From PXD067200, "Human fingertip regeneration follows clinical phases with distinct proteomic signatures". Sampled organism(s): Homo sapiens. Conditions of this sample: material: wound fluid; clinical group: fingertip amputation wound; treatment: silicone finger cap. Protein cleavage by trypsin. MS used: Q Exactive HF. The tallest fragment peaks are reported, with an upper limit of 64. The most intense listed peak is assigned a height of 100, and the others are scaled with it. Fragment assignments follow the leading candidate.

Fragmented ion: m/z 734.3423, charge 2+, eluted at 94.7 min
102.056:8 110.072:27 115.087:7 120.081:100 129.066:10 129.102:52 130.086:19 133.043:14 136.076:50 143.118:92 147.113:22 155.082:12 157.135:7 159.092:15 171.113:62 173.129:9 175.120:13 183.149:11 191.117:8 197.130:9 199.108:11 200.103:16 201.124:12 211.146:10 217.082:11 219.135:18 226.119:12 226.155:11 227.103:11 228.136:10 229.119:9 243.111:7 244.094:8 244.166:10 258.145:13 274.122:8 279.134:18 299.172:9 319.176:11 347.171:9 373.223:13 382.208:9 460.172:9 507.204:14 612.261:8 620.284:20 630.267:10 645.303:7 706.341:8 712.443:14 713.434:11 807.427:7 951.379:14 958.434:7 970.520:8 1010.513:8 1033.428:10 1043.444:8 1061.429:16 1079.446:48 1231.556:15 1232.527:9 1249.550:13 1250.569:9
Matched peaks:
120.081 F immonium
1079.446 b11+
620.284 b6+
219.135 y2+
1061.429 b11-H2O+
200.103 b3+
1231.556 b13-H2O+
951.379 b9+
133.043 C(cam) immonium
507.204 b5+
258.145 y3-H2O+
1249.550 b13+
201.124 y2-H2O+
319.176 a4+
228.136 internal GLG
129.066 b2+
299.172 internal AGLG
347.171 b4+
1250.569 y12-H2O+
102.056 E immonium
244.094 internal DAG
Candidates: {"AGAFC(cam)LSEDAGLGIS": 0.99}
PTMs: carbamidomethylation on C5
Precursor mass error: -0.7 ppm
Cleavages seen: 8 of 14
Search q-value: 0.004
Neutral mass: 1466.670 Da
Peptide ends: one end was not made by the enzyme
Order not fixed by the main ion series: A1-G2, S7-D9, A10-G11, L12-G13, I14-S15